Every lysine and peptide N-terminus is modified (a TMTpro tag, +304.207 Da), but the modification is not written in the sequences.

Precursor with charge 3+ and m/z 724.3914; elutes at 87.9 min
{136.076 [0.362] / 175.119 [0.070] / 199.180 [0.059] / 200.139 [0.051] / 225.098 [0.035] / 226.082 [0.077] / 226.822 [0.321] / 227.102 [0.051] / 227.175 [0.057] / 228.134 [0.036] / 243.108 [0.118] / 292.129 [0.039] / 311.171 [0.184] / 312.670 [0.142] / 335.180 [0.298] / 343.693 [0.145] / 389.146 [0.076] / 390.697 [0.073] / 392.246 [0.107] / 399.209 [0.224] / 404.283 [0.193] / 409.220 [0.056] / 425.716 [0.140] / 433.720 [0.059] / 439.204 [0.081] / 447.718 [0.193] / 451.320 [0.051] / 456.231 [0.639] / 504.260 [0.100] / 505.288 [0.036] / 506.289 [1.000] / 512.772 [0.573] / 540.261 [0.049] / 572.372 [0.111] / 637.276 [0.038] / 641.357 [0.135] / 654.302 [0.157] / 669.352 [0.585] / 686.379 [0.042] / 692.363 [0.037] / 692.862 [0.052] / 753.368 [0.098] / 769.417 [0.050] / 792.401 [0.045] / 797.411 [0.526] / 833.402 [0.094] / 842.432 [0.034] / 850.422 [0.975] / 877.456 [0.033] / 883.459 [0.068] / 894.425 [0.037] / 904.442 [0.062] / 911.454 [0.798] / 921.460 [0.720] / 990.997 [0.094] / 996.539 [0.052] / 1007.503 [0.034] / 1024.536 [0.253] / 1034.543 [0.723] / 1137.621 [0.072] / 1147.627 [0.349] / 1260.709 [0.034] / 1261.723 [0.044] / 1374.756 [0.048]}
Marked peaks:
- y1 +R, 175.119
- y3 +FS, 409.220
- y4 +M, 540.261
- y5 +N, 654.302
- y6 +V, 753.368
- y7 +P, 850.422
- y7 2+, 425.716
- y8 +A, 921.460
- y9 +I, 1034.543
- y10 +L, 1147.627
- y11 +L, 1260.709
- y12 +N, 1374.756
- b1 +S, 392.246
- b2 +N, 506.289
- b3 +Y, 669.352
- b4 +Q, 797.411
- b5 +N, 911.454
- b6 +L, 1024.536
- b7 +L, 1137.621
- y5-NH3, 637.276
- y7-NH3, 833.402
- y8-NH3, 904.442
- b5-NH3, 894.425
- b6-NH3, 1007.503
- a3, 641.357
- a4, 769.417
- a5, 883.459
- a6, 996.539
- LL-CO internal, 199.180
- NL-CO internal, 200.139
- LL internal, 227.175
- NL internal, 228.134
- QN internal, 243.108
- YQ internal, 292.129
- PVN internal, 311.171
- Imm-Y, 136.076
- y11 13C, 1261.723
Top candidate: SNYQNLLIAPVNMFSR
Assignment confidence: 99%
Mods: only the fixed ones | Elemental formula: C91[13C]7H156N24[15N]2O27S | Calculated mass: 2170.1529 Da | Precursor error: -0.3 ppm | Matched intensity: 68% | Backbone bonds with an ion: 14 of 15 | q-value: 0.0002 | Protein's organism: Bdellovibrio bacteriovorus | Order not shown by the fragments: F14-S15

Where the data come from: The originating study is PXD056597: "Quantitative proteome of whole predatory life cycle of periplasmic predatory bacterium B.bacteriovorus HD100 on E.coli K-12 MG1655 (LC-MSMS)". Species sampled: Bdellovibrio bacteriovorus HD100. Digested with trypsin. Analysis was carried out on Orbitrap Fusion Lumos.